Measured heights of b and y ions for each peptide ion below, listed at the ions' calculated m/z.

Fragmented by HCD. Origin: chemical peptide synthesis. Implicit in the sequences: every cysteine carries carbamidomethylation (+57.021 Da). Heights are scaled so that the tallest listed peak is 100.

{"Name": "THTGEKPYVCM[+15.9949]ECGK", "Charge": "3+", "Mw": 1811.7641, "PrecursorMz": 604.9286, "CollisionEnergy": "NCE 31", "productMz": [147.113,204.134,239.114,340.162,364.165,376.190,397.183,400.640,450.175,457.722,493.208,507.256,526.226,580.233,640.243,644.280,654.321,708.801,725.310,737.312,787.836,800.274,805.326,833.837,899.342,914.437,1013.505,1062.405,1159.458,1287.553], "ab": [4,7,96,13,11,2,1,2,1,4,3,3,6,18,6,13,5,2,2,25,100,23,1,2,13,2,2,8,33,1], "annotation": ["y1","y2","b2","b3","y3","b7++","b4","y6++","y7++","b8++","y4","b9++","b5","y9++","y5","y10++","b6","y11++","b12++","y12++","y13++","y6","b13++","b14++","y7","b8","b9","y8","y9","y10"]}

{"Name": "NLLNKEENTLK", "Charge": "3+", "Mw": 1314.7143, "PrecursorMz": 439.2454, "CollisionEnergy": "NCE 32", "productMz": [147.113,181.126,228.134,260.197,341.218,361.245,431.237,475.287,478.246,488.259,528.770,544.801,601.343,604.330,733.373,841.441,861.468,975.511], "ab": [60,1,39,23,7,17,44,26,1,100,1,55,9,36,68,1,31,13], "annotation": ["y1","y3++","b2","y2","b3","y3","y7++","y4","b8++","y8++","b9++","y9++","y10++","y5","y6","b7","y7","y8"]}

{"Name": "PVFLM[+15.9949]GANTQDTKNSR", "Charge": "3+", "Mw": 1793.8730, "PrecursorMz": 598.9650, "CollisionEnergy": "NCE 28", "productMz": [175.119,197.128,262.151,303.172,344.197,376.194,424.715,457.281,475.239,532.260,567.779,596.289,604.316,605.337,661.338,669.807,710.350,720.363,726.349,767.372,799.883,848.422,849.417,1063.513,1191.571], "ab": [13,47,3,6,19,5,3,14,8,5,4,40,8,8,4,46,16,14,45,5,100,6,16,4,4], "annotation": ["y1","b2","y2","y5++","b3","y3","y7++","b4","y8++","y9++","y10++","y11++","b5","y5","b6","y12++","b13++","y6","y13++","b14++","y14++","y7","y15++","y9","y11"]}

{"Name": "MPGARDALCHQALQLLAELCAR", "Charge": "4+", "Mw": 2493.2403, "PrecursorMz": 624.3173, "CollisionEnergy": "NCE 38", "productMz": [175.119,203.597,246.156,260.139,406.187,413.190,436.869,474.564,517.250,519.271,555.253,619.282,628.287,648.313,654.800,711.342,719.350,750.371,775.372,812.408,831.914,832.435,888.456,923.974,945.519,972.439,1109.498,1237.557], "ab": [16,1,9,2,24,4,6,1,7,40,11,47,3,44,77,55,100,2,71,5,21,39,3,1,8,6,6,1], "annotation": ["y1","y3++","y2","y4++","y3","b11+++","b12+++","b13+++","b14+++","y4","b10++","b11++","b6","y5","b12++","b13++","y6","b20+++","b14++","b8","b15++","y7","b16++","b17++","y8","b9","b10","b11"]}

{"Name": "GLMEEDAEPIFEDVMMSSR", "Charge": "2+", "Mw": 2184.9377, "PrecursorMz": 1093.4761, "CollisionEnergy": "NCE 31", "productMz": [171.113,175.119,262.151,302.153,349.183,431.196,480.223,560.238,611.264,656.307,675.265,710.332,746.303,825.359,875.345,954.402,1085.482,1101.470,1214.554,1311.607,1440.650,1511.687,1626.714,1755.756,1884.799], "ab": [3,4,3,6,7,3,5,2,8,3,1,15,4,8,2,7,1,16,4,100,16,9,9,3,2], "annotation": ["b2","y1","y2","b3","y3","b4","y4","b5","y5","y11++","b6","y6","b7","y7","b8","y8","b10","y9","y10","y11","y12","y13","y14","y15","y16"]}

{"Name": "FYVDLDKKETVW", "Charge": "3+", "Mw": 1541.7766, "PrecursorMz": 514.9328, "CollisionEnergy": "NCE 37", "productMz": [205.097,304.166,311.139,395.727,453.240,509.782,525.234,567.295,616.830,662.351,698.361,790.446,905.473,1018.557,1133.584], "ab": [100,14,47,4,4,11,6,16,17,12,11,12,16,7,11], "annotation": ["y1","y2","b2","y6++","y7++","y8++","b4","y9++","y10++","y5","y11++","y6","y7","y8","y9"]}

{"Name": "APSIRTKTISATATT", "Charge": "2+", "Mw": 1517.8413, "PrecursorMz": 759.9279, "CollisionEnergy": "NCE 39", "productMz": [120.066,169.097,221.113,256.129,369.213,377.732,428.256,484.798,525.314,528.314,563.833,614.356,626.362,649.875,754.457,855.505,968.589,1055.621,1126.658,1227.706,1298.743], "ab": [58,93,100,99,17,11,44,24,79,45,20,24,27,15,69,60,42,33,39,20,13], "annotation": ["y1","b2","y2","b3","b4","b7++","b8++","b9++","b5","b10++","b11++","b12++","b6","b13++","b7","b8","b9","b10","b11","b12","b13"]}

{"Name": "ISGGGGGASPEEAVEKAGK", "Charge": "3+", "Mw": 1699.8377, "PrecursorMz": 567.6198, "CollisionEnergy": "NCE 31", "productMz": [147.113,201.123,204.134,258.145,275.171,315.166,403.266,529.280,532.309,557.268,572.796,608.314,631.377,636.825,644.300,665.336,693.847,702.414,713.844,722.357,750.868,794.384,831.457,870.395,1057.552,1144.584], "ab": [13,38,8,2,10,2,8,29,9,4,15,6,9,8,9,15,20,9,3,21,95,100,9,4,33,17], "annotation": ["y1","b2","y2","b3","y3","b4","y4","y10++","y5","b8","y11++","y12++","y6","y13++","b9","y14++","y15++","y7","b16++","y16++","y17++","y18++","y8","b11","y10","y11"]}

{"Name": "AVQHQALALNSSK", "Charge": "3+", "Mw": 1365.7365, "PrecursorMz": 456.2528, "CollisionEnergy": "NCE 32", "productMz": [147.113,171.113,234.145,321.177,402.235,435.220,436.230,534.793,548.304,564.289,598.823,619.341,635.326,648.357,732.425,748.410,803.462,819.447,931.521,932.531], "ab": [50,45,16,16,8,45,23,20,52,28,10,100,71,19,24,16,19,13,12,11], "annotation": ["y1","b2","y2","y3","y8++","y4","b4","y10++","y5","b5","y11++","y6","b6","y12++","y7","b7","y8","b8","y9","b9"]}

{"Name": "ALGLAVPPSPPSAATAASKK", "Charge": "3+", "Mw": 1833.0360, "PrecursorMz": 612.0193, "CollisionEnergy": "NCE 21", "productMz": [147.113,185.128,242.150,355.234,426.271,504.314,514.790,525.340,558.306,606.833,622.392,655.359,704.893,740.412,796.954,806.477,825.465,931.521,1028.573,1309.711], "ab": [1,3,5,4,7,1,2,15,1,2,1,100,14,13,1,1,7,1,1,1], "annotation": ["y1","b2","b3","b4","b5","y5","y11++","b6","y12++","y13++","b7","y14++","y15++","y16++","y17++","b9","y18++","y10","y11","y14"]}

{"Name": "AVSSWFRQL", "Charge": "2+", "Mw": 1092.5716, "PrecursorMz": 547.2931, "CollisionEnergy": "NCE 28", "productMz": [132.102,171.113,258.145,260.160,345.177,375.208,416.262,417.716,418.724,462.240,481.746,511.775,531.256,563.330,678.325,749.409,834.426,836.441,923.473,962.484,1022.542], "ab": [1,31,6,1,1,6,9,1,1,2,1,1,1,31,1,25,3,22,100,2,1], "annotation": ["y1","b2","b3","y2","b4","y5++","y3","b7++","y6++","y7++","b8++","y8++","b5","y4","b6","y5","b7","y6","y7","b8","y8"]}

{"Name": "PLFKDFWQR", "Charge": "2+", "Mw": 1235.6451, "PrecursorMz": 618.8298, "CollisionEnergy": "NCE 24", "productMz": [175.119,211.144,303.178,358.213,440.227,486.307,489.257,513.761,570.303,601.334,636.325,748.403,751.352,879.447,934.482,1026.516,1062.541,1139.600], "ab": [15,59,6,33,3,20,11,79,44,27,39,6,71,51,6,100,8,9], "annotation": ["y1","b2","y2","b3","y6++","b4","y3","y7++","y8++","b5","y4","b6","y5","y6","b7","y7","b8","y8"]}

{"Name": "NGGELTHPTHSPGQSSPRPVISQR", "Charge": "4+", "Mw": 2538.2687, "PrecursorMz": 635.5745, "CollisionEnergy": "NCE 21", "productMz": [172.072,229.093,358.136,470.260,471.220,499.271,522.747,544.957,566.263,572.267,610.990,614.294,656.360,656.677,690.359,704.886,709.326,728.054,748.402,771.068,790.075,809.083,816.932,915.982,1131.518], "ab": [41,15,35,24,8,11,12,4,43,4,43,5,4,28,75,60,10,100,9,50,80,53,4,8,5], "annotation": ["b2","b3","b4","y13+++","b5","y14+++","b10++","y15+++","b11++","b6","y17+++","b18+++","y12++","y18+++","y19+++","y13++","b7","y20+++","y14++","y21+++","y22+++","y23+++","y15++","y17++","b11"]}

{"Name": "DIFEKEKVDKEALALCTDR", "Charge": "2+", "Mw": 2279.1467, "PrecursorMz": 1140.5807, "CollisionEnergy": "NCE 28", "productMz": [175.119,229.118,376.187,391.194,505.229,551.224,633.324,664.308,735.345,759.901,762.367,848.429,888.470,890.462,919.467,952.991,989.530,1026.525,1048.509,1053.525,1083.067,1104.557,1176.604,1232.652,1291.631,1361.695,1390.699,1518.794], "ab": [95,20,31,7,26,20,18,29,43,7,76,27,74,39,50,31,62,54,48,12,100,85,99,12,76,9,54,20], "annotation": ["y1","b2","b3","y3","b4","y4","b5","y5","y6","y13++","b6","y7","y15++","b7","y8","y16++","b8","y17++","y9","b18++","y18++","b9","y10","b10","y11","b11","y12","y13"]}